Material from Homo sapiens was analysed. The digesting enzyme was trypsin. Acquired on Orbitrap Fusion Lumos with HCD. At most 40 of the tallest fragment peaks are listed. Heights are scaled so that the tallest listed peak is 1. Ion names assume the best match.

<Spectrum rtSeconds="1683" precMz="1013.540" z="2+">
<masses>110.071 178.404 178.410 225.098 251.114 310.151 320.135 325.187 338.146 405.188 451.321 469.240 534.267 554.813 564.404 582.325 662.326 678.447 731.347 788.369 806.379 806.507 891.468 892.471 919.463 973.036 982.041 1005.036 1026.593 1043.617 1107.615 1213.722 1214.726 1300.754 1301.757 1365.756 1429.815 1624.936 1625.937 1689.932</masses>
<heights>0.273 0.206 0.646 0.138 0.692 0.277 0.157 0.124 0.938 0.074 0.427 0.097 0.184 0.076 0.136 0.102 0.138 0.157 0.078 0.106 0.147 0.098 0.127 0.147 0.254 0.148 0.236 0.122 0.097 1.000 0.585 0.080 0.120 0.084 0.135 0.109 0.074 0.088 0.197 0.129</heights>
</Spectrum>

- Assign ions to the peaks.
  y1 +K[TMTpro] = 451.321, y2 +L = 564.404, y3 +N = 678.447, y4 +Q = 806.507, y7 +PGM[Oxidation] = 1107.615, b2 +[Acetyl]-AH = 251.114, b3 +S = 338.146, b5 +PV = 534.267, b6 +Q = 662.326, b8 +SG = 806.379, b9 +L = 919.463, y7-CH4SO = 1043.617, y9-CH4SO = 1213.722, y10-CH4SO = 1300.754, y13-CH4SO = 1624.936, b3-H2O = 320.135, b7-H2O = 731.347, a3 = 310.151, a9 = 891.468, internal HS = 225.098, internal PVQ = 325.187, internal PVQSG = 469.240, internal PVQSGL = 582.325, immonium H = 110.071, y9-CH4SO isotope = 1214.726

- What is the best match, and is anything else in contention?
  [Acetyl]-AHSPVQSGLPGM[Oxidation]QNLK[TMTpro] (0.99)

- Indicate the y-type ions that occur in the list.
  y1, y2, y3, y4 and y7.

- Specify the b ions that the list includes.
  b2, b3, b5, b6, b8 and b9.

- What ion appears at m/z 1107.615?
  At m/z 1107.615 the ion is y7, which denotes the last 7 residues (PGMQNLK), charge 1+.

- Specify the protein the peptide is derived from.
  Isoform A of Serine/threonine-protein kinase 24 (STK24, Q9Y6E0-2), residues 2 to 17.